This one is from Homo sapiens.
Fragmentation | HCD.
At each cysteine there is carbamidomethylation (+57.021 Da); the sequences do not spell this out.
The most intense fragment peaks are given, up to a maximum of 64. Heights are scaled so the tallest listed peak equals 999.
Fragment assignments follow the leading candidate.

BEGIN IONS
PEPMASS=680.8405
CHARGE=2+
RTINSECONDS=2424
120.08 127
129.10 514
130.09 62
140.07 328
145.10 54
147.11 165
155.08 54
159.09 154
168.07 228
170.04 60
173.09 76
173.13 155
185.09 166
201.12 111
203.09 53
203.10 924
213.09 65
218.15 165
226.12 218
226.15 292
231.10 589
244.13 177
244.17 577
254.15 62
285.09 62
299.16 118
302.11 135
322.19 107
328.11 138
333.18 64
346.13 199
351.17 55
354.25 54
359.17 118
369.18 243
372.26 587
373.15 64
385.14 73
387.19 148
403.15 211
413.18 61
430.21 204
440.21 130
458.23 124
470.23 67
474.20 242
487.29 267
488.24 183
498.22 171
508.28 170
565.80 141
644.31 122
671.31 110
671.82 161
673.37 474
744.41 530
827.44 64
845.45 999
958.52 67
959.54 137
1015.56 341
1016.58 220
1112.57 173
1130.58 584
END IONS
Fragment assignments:
y(1) +K 147.11
y(2) +P 244.17
y(3) +K 372.26
y(4) +D 487.29
y(5) +W 673.37
y(6) +A 744.41
y(7) +T 845.45
y(9) +GL 1015.56
y(9)(2+) 508.28
y(10) +N(deam) 1130.58
y(10)(2+) 565.80
b(2) +TE 231.10
b(3) +N(deam) 346.13
b(4) +G 403.15
y(1)-H2O 129.10
y(1)-NH3 130.09
y(2)-H2O 226.15
y(3)-H2O 354.25
y(7)-H2O 827.44
y(10)-H2O 1112.57
b(2)-H2O 213.09
b(3)-H2O 328.11
b(4)-H2O 385.14
b(5)-H2O 498.22
a(2) 203.10
TA-CO internal 145.10
TA-H2O internal 155.08
TA internal 173.09
DK internal 244.13
WD internal 302.11
TAW internal 359.17
AWD internal 373.15
N(deam)GLT internal 387.19
WDK internal 430.21
TAWD internal 474.20
Imm-W 159.09
Sequence: TEN(deam)GLTAWDKPK
Probability: 0.99
Intensity explained: 73% | Bonds covered: 10 of 11 | Protein: Thyroid hormone receptor beta (THRB, P10828) | Neutral mass: 1359.666 Da